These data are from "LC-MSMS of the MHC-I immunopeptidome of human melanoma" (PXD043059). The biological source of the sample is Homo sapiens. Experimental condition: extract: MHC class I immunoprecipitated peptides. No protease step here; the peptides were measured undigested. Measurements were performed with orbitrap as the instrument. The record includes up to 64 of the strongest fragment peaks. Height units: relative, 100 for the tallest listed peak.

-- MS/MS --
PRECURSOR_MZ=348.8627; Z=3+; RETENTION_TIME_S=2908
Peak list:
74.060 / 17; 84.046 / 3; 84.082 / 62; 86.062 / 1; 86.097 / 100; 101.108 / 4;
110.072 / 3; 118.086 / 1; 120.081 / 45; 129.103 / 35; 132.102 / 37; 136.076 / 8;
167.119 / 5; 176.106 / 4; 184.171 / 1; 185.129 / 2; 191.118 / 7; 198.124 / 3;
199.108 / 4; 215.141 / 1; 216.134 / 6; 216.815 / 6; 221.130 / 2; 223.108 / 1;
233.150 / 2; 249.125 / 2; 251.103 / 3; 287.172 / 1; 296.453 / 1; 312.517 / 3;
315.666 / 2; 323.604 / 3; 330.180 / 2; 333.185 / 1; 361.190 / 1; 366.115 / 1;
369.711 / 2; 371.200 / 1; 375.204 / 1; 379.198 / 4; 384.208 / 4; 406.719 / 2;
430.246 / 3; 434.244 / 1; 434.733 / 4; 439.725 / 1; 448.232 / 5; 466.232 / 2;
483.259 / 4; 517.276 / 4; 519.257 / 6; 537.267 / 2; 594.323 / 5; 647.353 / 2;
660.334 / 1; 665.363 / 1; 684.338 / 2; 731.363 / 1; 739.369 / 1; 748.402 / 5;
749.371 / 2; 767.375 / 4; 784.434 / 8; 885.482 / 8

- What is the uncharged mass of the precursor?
  Taking the proton mass 1.00728 off the m/z and then multiplying by 3 gives 1043.566 Da.

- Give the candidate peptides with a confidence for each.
  KSYSKAFTL
Match confidence: 99%

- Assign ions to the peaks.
    132.102 y1
  233.150 y2
  216.134 b2
  379.198 b3
  466.232 b4
  594.323 b5
  665.363 b6
  333.185 b6++
  406.719 b7++
  215.141 y2-H2O
  198.124 b2-H2O
  199.108 b2-NH3
  361.190 b3-H2O
  647.353 b6-H2O
  448.232 b8-H2O++
  101.108 a1
  221.130 FT-CO internal
  223.108 SY-CO internal
  249.125 FT internal
  251.103 SY internal
  287.172 SKA internal
  434.244 SKAF internal
  74.060 Imm-T
  84.082 Imm-K-NH3
  86.097 Imm-L/I
  120.081 Imm-F
  136.076 Imm-Y

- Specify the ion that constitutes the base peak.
  The peak at m/z 86.097 is Imm-L/I: the immonium ion of leucine or isoleucine.